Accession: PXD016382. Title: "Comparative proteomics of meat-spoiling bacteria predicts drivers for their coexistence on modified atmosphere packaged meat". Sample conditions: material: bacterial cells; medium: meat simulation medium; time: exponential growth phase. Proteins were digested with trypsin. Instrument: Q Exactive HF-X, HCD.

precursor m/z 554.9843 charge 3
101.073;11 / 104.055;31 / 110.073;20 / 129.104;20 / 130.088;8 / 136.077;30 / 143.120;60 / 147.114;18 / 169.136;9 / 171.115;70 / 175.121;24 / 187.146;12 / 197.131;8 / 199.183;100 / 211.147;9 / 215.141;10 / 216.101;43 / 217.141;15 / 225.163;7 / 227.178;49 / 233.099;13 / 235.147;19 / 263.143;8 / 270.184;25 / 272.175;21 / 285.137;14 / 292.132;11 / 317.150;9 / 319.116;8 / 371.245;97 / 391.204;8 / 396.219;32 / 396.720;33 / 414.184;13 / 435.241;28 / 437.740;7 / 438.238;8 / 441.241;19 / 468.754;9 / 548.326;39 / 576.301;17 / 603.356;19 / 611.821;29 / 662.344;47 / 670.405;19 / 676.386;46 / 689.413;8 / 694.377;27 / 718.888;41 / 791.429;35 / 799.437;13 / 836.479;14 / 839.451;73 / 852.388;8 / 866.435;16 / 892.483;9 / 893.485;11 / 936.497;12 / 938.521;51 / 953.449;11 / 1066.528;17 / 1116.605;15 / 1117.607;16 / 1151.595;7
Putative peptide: IIITAGGTHEALDPVR
Estimated probability: 0.99
Alternatives: none in contention
Elemental formula: C73H123N21O23 | Calculated mass: 1661.9101 Da | Error: +12.6 ppm | Intensity explained: 30% | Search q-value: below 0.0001 | Observed mass: 1661.931 Da | Residues whose order the peaks leave open: G6-T8, E10-D13, P14-V15
Peak labels: imm. H 110.073, y1 175.121, a2 199.183, b2 227.178, y3 371.245, y8^2 468.754, y11^2 576.301, y12^2 611.821, y13^2 662.344, y14^2 718.888, y7 799.437, y8 936.497, y11 1151.595
Further peaks fit a co-eluting peptide: TNTPPFFQR [z=2] - b2 216.101, b3 317.150, y5 694.377, y6 791.429, y7 892.483